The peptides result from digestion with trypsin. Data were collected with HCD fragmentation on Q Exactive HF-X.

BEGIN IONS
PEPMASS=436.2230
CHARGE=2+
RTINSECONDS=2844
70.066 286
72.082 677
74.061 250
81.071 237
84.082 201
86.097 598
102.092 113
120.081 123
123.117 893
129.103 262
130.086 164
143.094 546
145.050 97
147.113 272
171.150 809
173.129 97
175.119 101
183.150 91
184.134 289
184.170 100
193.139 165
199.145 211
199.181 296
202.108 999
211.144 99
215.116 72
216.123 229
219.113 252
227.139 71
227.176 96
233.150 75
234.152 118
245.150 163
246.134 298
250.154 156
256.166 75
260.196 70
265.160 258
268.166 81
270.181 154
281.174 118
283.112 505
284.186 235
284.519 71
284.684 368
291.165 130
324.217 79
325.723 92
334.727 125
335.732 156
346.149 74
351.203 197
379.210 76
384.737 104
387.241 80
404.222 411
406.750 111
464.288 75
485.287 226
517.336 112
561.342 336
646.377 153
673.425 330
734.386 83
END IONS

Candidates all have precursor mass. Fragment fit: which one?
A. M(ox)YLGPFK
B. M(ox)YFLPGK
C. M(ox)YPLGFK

(C)
The counts of b and y ions that match are 3 for A, 3 for B and 5 for C.

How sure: 99%
Labelled peaks:
147.113  y1
351.203  y3
464.288  y4
561.342  y5
281.174  y5^2+
129.103  y1-H2O
130.086  y1-NH3
283.112  a2
404.222  precursor-CH4SO^2+
70.066  P immonium
84.082  K-NH3 immonium
86.097  L/I immonium
120.081  F immonium